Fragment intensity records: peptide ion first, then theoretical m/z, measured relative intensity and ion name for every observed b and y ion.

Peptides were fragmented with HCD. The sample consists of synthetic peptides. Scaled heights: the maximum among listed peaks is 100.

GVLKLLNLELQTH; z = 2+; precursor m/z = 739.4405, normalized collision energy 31
	156.077 <100> y1
	157.097 <8> b2
	257.124 <41> y2
	270.181 <15> b3
	385.183 <14> y3
	398.276 <5> b4
	498.267 <19> y4
	511.360 <39> b5
	604.854 <37> y10^2+
	624.444 <17> b6
	627.310 <19> y5
	661.396 <27> y11^2+
	661.906 <19> b12^2+
	738.487 <5> b7
	740.394 <17> y6
	851.571 <8> b8
	854.437 <39> y7
	967.521 <44> y8
	980.614 <10> b9
	1080.605 <36> y9
	1093.698 <5> b10
	1208.700 <12> y10
	1221.757 <10> b11
	1322.804 <12> b12

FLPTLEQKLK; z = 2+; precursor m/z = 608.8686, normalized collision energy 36
	147.113 <19> y1
	260.197 <10> y2
	261.160 <16> b2
	379.742 <2> y6^2+
	388.292 <12> y3
	430.266 <7> y7^2+
	459.260 <2> b4
	478.792 <100> y8^2+
	516.350 <17> y4
	535.334 <2> y9^2+
	645.393 <26> y5
	758.477 <53> y6
	859.525 <60> y7
	956.578 <81> y8

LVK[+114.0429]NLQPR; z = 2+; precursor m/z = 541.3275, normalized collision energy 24
	175.119 <9> y1
	213.160 <29> b2
	272.172 <76> y2
	400.230 <26> y3
	435.251 <100> y6^2+
	455.298 <25> b3
	484.785 <32> y7^2+
	513.314 <21> y4
	627.357 <69> y5
	682.425 <16> b5
	810.483 <32> b6
	869.495 <86> y6

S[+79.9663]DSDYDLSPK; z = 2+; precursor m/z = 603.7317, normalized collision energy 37
	147.113 <27> y1
	244.166 <100> y2
	283.033 <2> b2
	331.198 <35> y3
	444.282 <17> y4
	559.309 <18> y5
	722.372 <23> y6
	837.399 <7> y7
	924.431 <5> y8

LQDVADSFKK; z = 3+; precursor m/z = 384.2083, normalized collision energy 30
	147.113 <18> y1
	242.150 <18> b2
	255.158 <11> y4^2+
	275.208 <25> y2
	312.671 <4> y5^2+
	348.190 <11> y6^2+
	357.177 <20> b3
	397.724 <8> y7^2+
	422.276 <14> y3
	455.237 <5> y8^2+
	456.245 <6> b4
	509.308 <45> y4
	519.267 <3> y9^2+
	624.335 <49> y5
	695.372 <100> y6
	794.441 <11> y7
	909.468 <6> y8

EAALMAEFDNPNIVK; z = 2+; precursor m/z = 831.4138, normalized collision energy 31
	147.113 <12> y1
	201.087 <36> b2
	246.181 <19> y2
	272.124 <99> b3
	359.265 <5> y3
	385.208 <31> b4
	473.308 <3> y4
	516.249 <11> b5
	570.361 <58> y5
	587.286 <8> b6
	684.404 <35> y6
	716.328 <4> b7
	799.431 <27> y7
	946.499 <49> y8
	1075.542 <56> y9
	1092.467 <1> b10
	1146.579 <100> y10
	1277.620 <66> y11
	1390.703 <11> y12
	1461.741 <3> y13